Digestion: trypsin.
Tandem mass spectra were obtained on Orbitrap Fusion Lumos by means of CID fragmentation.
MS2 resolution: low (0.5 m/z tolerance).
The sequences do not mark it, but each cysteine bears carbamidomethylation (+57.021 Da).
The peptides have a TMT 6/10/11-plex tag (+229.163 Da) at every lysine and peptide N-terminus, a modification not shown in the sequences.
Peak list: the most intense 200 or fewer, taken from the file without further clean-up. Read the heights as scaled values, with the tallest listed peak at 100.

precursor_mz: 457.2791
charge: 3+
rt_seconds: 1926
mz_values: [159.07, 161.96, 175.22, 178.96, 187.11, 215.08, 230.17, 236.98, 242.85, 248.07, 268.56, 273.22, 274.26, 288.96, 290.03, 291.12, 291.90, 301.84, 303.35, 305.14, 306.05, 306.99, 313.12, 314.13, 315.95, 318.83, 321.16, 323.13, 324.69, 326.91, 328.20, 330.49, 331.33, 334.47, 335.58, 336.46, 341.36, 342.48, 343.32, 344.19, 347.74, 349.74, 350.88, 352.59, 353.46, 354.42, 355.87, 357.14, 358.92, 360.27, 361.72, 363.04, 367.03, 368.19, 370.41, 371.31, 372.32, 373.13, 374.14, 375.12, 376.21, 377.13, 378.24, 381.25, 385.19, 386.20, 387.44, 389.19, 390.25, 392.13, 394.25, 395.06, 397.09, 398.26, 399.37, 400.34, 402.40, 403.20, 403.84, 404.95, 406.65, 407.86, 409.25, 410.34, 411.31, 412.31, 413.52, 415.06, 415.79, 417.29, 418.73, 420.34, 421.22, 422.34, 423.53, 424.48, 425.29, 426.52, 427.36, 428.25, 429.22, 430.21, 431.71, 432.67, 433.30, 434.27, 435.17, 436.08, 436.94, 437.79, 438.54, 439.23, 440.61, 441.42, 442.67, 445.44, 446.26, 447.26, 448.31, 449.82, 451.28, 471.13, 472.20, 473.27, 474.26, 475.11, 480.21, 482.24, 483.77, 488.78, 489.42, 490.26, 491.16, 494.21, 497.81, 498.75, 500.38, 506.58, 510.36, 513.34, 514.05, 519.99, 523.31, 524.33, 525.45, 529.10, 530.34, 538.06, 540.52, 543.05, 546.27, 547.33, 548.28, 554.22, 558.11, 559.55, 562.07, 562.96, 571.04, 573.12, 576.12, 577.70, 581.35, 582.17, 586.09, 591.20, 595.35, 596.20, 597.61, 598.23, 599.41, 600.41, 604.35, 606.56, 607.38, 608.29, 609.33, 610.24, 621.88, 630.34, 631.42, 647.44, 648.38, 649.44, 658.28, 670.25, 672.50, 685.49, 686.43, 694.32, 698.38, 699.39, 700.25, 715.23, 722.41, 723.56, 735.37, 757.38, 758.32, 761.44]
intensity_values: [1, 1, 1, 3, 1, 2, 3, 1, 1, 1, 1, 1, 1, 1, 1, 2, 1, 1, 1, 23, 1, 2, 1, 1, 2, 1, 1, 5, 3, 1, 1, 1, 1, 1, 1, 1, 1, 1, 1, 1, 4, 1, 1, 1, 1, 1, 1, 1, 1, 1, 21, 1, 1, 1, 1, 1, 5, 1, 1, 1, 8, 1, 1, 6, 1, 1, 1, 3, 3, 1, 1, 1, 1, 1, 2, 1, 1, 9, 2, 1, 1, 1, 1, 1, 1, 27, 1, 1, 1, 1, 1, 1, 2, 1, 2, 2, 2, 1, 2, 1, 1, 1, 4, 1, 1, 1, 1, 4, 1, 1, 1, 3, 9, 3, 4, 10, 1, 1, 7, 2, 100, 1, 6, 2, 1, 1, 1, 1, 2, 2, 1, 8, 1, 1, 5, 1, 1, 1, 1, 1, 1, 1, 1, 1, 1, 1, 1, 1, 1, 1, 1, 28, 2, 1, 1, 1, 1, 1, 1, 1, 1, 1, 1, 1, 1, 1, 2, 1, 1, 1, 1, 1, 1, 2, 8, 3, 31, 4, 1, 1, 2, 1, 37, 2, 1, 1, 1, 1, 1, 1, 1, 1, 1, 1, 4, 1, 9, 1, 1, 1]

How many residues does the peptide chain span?
Its length is 8 residues.

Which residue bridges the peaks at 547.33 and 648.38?
Measured gap 101.05 versus residue mass 101.05: a match to threonine (T).

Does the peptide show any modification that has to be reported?
No, there is none to report.

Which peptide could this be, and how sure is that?
LEHLTGNK (99%)

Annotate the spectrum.
305.14 → b3++
324.69 → y4++
361.72 → b4++
376.21 → y1+
377.13 → y1+ isotope
381.25 → y5++
403.20 → b5-H2O++
412.31 → b5++
440.61 → b6++ or y6-H2O++
449.82 → y6++
451.28 → p-H2O+++
490.26 → y2+
491.16 → y2+ isotope
497.81 → b7++
547.33 → y3+
548.28 → y3+ isotope
609.33 → b3+
610.24 → b3+ isotope
648.38 → y4+
649.44 → y4+ isotope
722.41 → b4+
723.56 → b4+ isotope

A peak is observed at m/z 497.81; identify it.
It is b7++ at m/z 497.81: the first 7 residues (LEHLTGN), charge 2+.

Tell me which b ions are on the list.
b3, b4, b5 and b7.